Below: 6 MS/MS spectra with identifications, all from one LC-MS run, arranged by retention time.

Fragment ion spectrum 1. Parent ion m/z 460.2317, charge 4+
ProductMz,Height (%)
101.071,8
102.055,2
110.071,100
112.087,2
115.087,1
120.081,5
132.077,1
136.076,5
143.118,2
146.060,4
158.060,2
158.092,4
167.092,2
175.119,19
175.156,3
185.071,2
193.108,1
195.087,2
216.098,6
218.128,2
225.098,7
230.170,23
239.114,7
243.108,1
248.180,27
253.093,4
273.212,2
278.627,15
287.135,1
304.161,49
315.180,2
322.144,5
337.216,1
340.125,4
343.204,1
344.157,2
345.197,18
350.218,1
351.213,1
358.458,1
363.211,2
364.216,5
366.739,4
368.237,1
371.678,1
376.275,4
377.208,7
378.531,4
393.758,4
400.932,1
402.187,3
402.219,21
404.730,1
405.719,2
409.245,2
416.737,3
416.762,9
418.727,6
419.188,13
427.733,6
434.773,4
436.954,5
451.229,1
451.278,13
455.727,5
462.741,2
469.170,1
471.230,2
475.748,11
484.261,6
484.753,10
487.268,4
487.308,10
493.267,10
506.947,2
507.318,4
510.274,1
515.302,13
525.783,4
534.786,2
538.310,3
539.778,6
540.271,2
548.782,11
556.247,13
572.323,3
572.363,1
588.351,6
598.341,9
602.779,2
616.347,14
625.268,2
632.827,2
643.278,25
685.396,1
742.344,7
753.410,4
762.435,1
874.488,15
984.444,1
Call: [TMT6plex]-N[Deamidated]GITHTNQVSHDER - 99%
Explained intensity: 71%; Protein: Trs120/TRAPPC9 first Ig-like domain-containing protein (PF3D7_0719900, Q8IBQ3); Location: 614-627; Neutral mass: 1836.898 Da
What each peak is: 101.07 (imm Q); 102.06 (imm E); 110.07 (imm H); 112.09 (imm R-NH3); 158.09 (y(1)-NH3); 175.12 (y(1)); 216.10 (int TN); 225.10 (int SH); 230.17 (tag ion); 239.11 (int TH); 243.11 (int NQ); 253.09 (int HD); 278.63 (y(4)++); 287.14 (y(2)-NH3); 304.16 (y(2)); 322.14 (y(5)++); 340.13 (int SHD); 344.16 (int TNQ); 345.20 (b(1)); 371.68 (y(6)++); 377.21 (b(5)++); 402.22 (b(2)); 418.73 (b(6)-H2O++); 419.19 (y(3)); 427.73 (b(6)++); 455.73 (precursor-H2O++++); 469.17 (int SHDE); 475.75 (b(7)-H2O++); 484.75 (b(7)++); 487.31 (a(3)); 515.30 (b(3)); 539.78 (b(8)-H2O++); 540.27 (b(8)-NH3++); 548.78 (b(8)++); 556.25 (y(4)); 588.35 (a(4)); 598.34 (b(4)-H2O); 602.78 (y(10)-H2O++); 616.35 (b(4)); 625.27 (y(5)-H2O); 632.83 (b(10)-H2O++); 643.28 (y(5)); 742.34 (y(6)); 753.41 (b(5)); 984.44 (y(8))

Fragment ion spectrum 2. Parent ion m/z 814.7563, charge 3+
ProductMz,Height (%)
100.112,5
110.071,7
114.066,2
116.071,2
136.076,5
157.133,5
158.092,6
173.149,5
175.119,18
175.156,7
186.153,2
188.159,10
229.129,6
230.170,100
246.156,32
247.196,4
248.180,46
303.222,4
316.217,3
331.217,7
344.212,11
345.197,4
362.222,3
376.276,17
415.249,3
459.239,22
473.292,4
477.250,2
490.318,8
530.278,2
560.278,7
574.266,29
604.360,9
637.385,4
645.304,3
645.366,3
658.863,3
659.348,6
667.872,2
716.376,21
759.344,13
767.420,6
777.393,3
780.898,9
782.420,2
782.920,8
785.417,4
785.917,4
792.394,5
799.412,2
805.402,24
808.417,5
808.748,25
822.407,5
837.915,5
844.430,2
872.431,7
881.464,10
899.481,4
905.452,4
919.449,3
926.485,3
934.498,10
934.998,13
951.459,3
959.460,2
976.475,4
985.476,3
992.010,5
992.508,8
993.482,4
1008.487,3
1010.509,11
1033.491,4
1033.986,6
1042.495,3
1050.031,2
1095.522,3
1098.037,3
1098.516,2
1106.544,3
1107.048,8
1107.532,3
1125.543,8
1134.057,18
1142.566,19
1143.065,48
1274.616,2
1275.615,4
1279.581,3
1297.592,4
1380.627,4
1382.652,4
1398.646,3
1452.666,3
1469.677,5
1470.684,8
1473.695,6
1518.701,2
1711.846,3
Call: [TMT6plex]-NDDANLSK[TMT6plex]DENYNNK[TMT6plex] selected as M+1 - 99%
Explained intensity: 49%; Protein: Protein SEY1 homolog (SEY1, Q8ILT5); Location: 643-657; Neutral mass: 2441.247 Da (M+1 peak)
What each peak is: 136.08 (imm Y); 230.17 (tag ion); 316.22 (a(1)); 344.21 (b(1)); 376.28 (y(1)); 459.24 (b(2)); 473.29 (y(2)-NH3); 490.32 (y(2)); 574.27 (b(3)); 604.36 (y(3)); 645.30 (b(4)); 658.86 (b(8)++); 716.38 (b(9)++); 759.34 (b(5)); 767.42 (y(4)); 780.90 (b(10)++); 785.42 (y(9)++); 785.92 (y(9)++ 13C); 808.42 (precursor-H2O+++); 808.75 (precursor-NH3+++); 837.92 (b(11)++); 844.43 (a(6)); 872.43 (b(6)); 881.46 (y(5)); 919.45 (b(12)++); 934.50 (y(12)++); 935.00 (y(12)++ 13C); 959.46 (b(7)); 976.48 (b(13)++); 992.01 (y(13)++); 992.51 (y(13)++ 13C); 993.48 (y(6)-NH3); 1010.51 (y(6)); 1033.49 (b(14)++); 1033.99 (b(14)++ 13C); 1107.53 (y(7)-H2O); 1125.54 (y(7))

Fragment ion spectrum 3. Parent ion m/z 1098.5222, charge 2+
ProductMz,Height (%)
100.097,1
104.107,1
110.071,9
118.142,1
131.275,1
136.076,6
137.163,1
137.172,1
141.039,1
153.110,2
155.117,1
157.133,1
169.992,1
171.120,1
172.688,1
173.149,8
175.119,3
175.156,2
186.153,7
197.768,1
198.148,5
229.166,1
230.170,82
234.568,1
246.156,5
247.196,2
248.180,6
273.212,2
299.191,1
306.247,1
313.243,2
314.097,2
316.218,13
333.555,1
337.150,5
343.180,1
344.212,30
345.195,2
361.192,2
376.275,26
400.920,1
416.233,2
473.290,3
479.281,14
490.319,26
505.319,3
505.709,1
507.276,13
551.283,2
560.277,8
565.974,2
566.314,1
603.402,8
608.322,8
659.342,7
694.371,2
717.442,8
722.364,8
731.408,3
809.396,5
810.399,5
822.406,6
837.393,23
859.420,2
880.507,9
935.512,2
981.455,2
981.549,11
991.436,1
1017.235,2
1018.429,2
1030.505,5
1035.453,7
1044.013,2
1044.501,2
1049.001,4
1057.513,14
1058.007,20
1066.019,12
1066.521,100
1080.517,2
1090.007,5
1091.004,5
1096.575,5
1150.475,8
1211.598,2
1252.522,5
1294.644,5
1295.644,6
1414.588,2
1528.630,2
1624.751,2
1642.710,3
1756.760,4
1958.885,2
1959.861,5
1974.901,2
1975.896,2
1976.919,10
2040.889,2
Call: [TMT6plex]-NYTNDM[Oxidation]DDTYNINK[TMT6plex] selected as M+1 - 99%
Explained intensity: 67%; Protein: Uncharacterized protein (PF3D7_0508900, Q8I414); Location: 595-608; Neutral mass: 2195.030 Da (M+1 peak)
What each peak is: 136.08 (imm Y); 230.17 (tag ion); 316.22 (a(1)); 344.21 (b(1)); 376.28 (y(1)); 473.29 (y(2)-NH3); 479.28 (a(2)); 490.32 (y(2)); 507.28 (b(2)); 603.40 (y(3)); 608.32 (b(3)); 694.37 (a(4)); 717.44 (y(4)); 722.36 (b(4)); 809.40 (a(5)); 810.40 (a(5) 13C); 837.39 (b(5)); 880.51 (y(5)); 981.55 (y(6)); 1035.45 (b(7)-CH4SO); 1066.02 (precursor-CH4SO++); 1066.52 (precursor-CH4SO++ 13C); 1096.58 (y(7)); 1150.48 (b(8)-CH4SO); 1211.60 (y(8)); 1294.64 (y(9)-CH4SO); 1295.64 (y(9)-CH4SO 13C); 1414.59 (b(10)-CH4SO); 1528.63 (b(11)-CH4SO); 1624.75 (y(12)-CH4SO)

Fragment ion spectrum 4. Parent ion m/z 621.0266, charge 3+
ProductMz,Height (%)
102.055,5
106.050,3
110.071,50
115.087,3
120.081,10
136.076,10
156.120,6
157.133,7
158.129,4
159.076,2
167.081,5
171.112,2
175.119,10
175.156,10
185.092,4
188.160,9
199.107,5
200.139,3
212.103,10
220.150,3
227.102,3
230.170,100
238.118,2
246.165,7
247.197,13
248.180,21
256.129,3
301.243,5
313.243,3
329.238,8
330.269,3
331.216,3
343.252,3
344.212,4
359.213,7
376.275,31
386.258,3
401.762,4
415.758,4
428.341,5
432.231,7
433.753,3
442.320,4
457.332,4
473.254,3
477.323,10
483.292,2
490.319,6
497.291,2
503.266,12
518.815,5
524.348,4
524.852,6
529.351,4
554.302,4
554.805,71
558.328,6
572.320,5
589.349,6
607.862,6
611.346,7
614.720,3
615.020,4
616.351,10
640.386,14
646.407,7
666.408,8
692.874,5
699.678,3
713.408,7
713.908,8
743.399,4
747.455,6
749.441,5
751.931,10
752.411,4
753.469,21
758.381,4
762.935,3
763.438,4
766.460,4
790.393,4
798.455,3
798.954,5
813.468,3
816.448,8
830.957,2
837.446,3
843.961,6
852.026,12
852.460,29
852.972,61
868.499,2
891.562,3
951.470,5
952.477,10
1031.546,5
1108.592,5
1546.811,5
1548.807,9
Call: [TMT6plex]-ENK[TMT6plex]YDIYTK[TMT6plex] - 99%
Explained intensity: 37%; Protein: Myb2 protein (myb2, Q9GNU7); Location: 820-828; Neutral mass: 1860.058 Da
What each peak is: 102.06 (imm E); 136.08 (imm Y); 230.17 (tag ion); 331.22 (a(1)); 359.21 (b(1)); 376.28 (y(1)); 415.76 (b(3)++); 473.25 (b(2)); 477.32 (y(2)); 497.29 (b(4)++); 554.81 (b(5)++); 611.35 (b(6)++); 615.02 (precursor-H2O+++); 640.39 (y(3)); 692.87 (b(7)++); 743.40 (b(8)++); 749.44 (int K[TMT6plex]YDI); 751.93 (y(8)++); 753.47 (y(4)); 868.50 (y(5)); 1031.55 (y(6)); 1108.59 (b(5))

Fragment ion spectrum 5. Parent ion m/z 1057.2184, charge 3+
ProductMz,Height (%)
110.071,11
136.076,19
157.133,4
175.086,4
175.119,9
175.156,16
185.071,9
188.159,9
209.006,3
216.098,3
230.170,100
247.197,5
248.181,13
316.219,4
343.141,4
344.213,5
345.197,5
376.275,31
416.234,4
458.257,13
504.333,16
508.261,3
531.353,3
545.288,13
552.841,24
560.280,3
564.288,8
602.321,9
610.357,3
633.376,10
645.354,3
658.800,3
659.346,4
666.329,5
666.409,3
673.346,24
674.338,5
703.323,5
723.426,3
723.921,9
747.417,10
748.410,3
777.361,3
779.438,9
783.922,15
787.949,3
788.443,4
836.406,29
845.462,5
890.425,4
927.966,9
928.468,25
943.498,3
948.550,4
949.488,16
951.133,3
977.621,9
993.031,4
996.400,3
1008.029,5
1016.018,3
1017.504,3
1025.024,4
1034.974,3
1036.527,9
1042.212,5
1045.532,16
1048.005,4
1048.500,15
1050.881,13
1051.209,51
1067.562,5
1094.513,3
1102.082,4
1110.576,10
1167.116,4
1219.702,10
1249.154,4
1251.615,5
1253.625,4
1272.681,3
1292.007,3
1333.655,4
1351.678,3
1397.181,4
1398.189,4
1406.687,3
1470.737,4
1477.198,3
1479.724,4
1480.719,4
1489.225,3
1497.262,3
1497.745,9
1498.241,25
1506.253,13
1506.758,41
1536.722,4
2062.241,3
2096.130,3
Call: [TMT6plex]-NNSQYISTNVENENLN[Deamidated]K[TMT6plex]NEQK[TMT6plex] selected as M+1 - 90%
Explained intensity: 52%; Protein: P.falciparum 10b antigen (Q25709); Location: 250-270; Neutral mass: 3168.633 Da (M+1 peak)
What each peak is: 136.08 (imm Y); 216.10 (int SQ); 230.17 (tag ion); 316.22 (a(1)); 344.21 (b(1)); 376.28 (y(1)); 458.26 (b(2)); 504.33 (y(2)); 545.29 (b(3)); 552.84 (y(5)++); 610.36 (y(6)++); 633.38 (y(3)); 645.35 (a(4)); 673.35 (b(4)); 723.92 (y(8)++); 747.42 (y(4)); 779.44 (y(9)-H2O++); 788.44 (y(9)++); 836.41 (b(5)); 845.46 (y(10)++); 949.49 (b(6)); 1008.03 (y(13)-NH3++); 1036.53 (b(7)); 1050.88 (precursor-H2O+++); 1051.21 (precursor-NH3+++); 1110.58 (y(15)++); 1167.12 (y(16)++); 1219.70 (y(6)); 1251.62 (b(9)); 1333.66 (b(10)-NH3); 1397.18 (b(20)++); 1479.72 (b(11)); 1480.72 (b(11) 13C)

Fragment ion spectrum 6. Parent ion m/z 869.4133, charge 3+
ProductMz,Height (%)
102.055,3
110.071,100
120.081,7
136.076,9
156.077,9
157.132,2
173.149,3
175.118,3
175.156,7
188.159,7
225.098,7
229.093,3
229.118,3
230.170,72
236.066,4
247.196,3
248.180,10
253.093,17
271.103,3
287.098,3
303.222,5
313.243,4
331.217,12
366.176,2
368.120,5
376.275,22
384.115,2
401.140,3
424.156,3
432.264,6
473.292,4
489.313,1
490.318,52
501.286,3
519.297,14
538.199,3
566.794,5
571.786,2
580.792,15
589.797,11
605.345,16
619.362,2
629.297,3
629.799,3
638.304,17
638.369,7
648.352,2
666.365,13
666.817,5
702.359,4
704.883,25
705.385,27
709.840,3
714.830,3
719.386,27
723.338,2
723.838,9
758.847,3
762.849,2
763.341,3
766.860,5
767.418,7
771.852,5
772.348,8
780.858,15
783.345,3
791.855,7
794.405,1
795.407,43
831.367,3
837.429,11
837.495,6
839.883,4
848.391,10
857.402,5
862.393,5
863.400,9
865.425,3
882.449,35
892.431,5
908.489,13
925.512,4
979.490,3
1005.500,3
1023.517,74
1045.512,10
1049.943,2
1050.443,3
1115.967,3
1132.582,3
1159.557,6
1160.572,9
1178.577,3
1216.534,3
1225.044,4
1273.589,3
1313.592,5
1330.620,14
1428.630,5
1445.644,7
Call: [TMT6plex]-TTSFELDHN[Deamidated]GNNYYNDNK[TMT6plex] selected as M+1 - 90%
Explained intensity: 78%; Protein: Uncharacterized protein (PF3D7_0714200, Q8IBV5); Location: 1084-1101; Neutral mass: 2605.218 Da (M+1 peak)
What each peak is: 102.06 (imm E); 110.07 (imm H); 120.08 (imm F); 136.08 (imm Y); 225.10 (int DH-CO); 229.09 (int NN); 229.12 (int LD); 230.17 (tag ion); 253.09 (int DH); 287.10 (int N[Deamidated]GN); 303.22 (a(1)); 331.22 (b(1)); 366.18 (int LDH); 368.12 (int DHN[Deamidated]); 376.28 (y(1)); 401.14 (int N[Deamidated]GNN); 424.16 (int HN[Deamidated]GN); 432.26 (b(2)); 473.29 (y(2)-NH3); 490.32 (y(2)); 501.29 (b(3)-H2O); 519.30 (b(3)); 571.79 (b(8)-H2O++); 580.79 (b(8)++); 605.35 (y(3)); 629.30 (b(9)-H2O++); 629.80 (b(9)-H2O++ 13C); 638.30 (b(9)++); 638.37 (a(4)); 648.35 (b(4)-H2O); 666.37 (b(4)); 666.82 (b(10)++); 702.36 (y(4)-NH3); 714.83 (b(11)-H2O++); 719.39 (y(4)); 723.84 (b(11)++); 771.85 (b(12)-H2O++); 772.35 (b(12)-NH3++); 780.86 (b(12)++); 783.35 (y(11)-NH3++); 791.86 (y(11)++); 795.41 (b(5)); 862.39 (b(13)++); 863.40 (precursor-NH3+++); 865.43 (y(5)-NH3); 882.45 (y(5)); 908.49 (b(6)); 1005.50 (b(7)-H2O); 1023.52 (b(7)); 1045.51 (y(6)); 1049.94 (b(16)-NH3++); 1050.44 (b(16)-NH3++ 13C); 1132.58 (a(8)); 1159.56 (y(7)); 1160.57 (b(8)); 1273.59 (y(8)); 1313.59 (y(9)-NH3); 1330.62 (y(9)); 1428.63 (y(10)-NH3); 1445.64 (y(10))

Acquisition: The sample was taken from Plasmodium falciparum. Protein cleavage by trypsin.